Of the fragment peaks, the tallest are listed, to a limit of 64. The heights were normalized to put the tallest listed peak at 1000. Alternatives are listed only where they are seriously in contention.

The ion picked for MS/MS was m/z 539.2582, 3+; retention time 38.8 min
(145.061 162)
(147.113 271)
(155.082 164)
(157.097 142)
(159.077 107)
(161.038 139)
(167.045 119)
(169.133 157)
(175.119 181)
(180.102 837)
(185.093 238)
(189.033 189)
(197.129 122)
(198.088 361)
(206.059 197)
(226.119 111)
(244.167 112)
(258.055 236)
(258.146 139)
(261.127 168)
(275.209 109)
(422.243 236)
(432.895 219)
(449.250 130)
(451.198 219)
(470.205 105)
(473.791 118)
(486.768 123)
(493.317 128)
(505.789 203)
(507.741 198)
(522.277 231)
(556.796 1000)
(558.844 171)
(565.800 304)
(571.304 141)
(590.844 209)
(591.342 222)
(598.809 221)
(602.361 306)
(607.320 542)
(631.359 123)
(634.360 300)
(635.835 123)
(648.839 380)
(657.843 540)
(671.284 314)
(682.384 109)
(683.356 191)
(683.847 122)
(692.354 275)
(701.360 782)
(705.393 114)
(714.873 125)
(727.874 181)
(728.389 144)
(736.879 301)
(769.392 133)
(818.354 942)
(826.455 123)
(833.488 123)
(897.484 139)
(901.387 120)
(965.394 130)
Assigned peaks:
- 147.113: y1
- 161.038: a1
- 189.033: b1
- 275.209: y2
- 449.250: y7²⁺
- 473.791: y8-CH4SO²⁺
- 493.317: y4
- 505.789: y8²⁺
- 558.844: y10-CH4SO²⁺
- 590.844: y10²⁺
- 591.342: y10²⁺+i
- 602.361: y11-CH4SO²⁺
- 634.360: y11²⁺
- 671.284: b11²⁺
- 705.393: y6-CH4SO
- 769.392: y6
- 833.488: y7-CH4SO
- 897.484: y7
Candidate peptides: {"[Formyl]-C[Carbamidomethyl]C[Carbamidomethyl]SGILKEM[Oxidation]FAKK": "40%"}
Neutral mass: 1614.753 Da

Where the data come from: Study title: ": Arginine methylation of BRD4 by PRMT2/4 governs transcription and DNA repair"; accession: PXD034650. The sample derives from Homo sapiens. Conditions of this sample: strain: HEK293T; material: Myc-BRD4 immunoprecipitate gel band; genotype: overexpression of Myc-BRD4. For digestion, trypsin was used. Tandem mass spectra were obtained on Orbitrap Fusion Lumos by means of HCD fragmentation.